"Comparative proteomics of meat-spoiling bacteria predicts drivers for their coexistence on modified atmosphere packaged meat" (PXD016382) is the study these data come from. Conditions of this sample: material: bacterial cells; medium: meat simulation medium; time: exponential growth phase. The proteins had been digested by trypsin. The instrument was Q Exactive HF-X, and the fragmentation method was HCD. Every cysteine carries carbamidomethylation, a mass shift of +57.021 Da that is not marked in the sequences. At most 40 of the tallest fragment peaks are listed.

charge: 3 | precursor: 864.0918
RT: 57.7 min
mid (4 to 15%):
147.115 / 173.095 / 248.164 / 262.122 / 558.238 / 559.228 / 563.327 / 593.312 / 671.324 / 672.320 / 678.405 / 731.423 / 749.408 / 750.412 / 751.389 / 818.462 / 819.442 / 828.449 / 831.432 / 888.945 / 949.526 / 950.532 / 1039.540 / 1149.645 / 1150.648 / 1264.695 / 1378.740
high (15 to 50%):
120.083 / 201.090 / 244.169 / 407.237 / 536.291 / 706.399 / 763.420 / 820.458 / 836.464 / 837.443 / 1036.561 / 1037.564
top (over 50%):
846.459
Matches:
1) N(-17.03)GWTASTIDGGLSCQFEHTLAITK	0.30
2) anything else	0.70
Neutral mass: 2589.254 Da
Peak assignments: 120.083 = imm. F; 147.115 = y1; 248.164 = y2; 831.432 = y15(2+); 888.945 = y16(2+)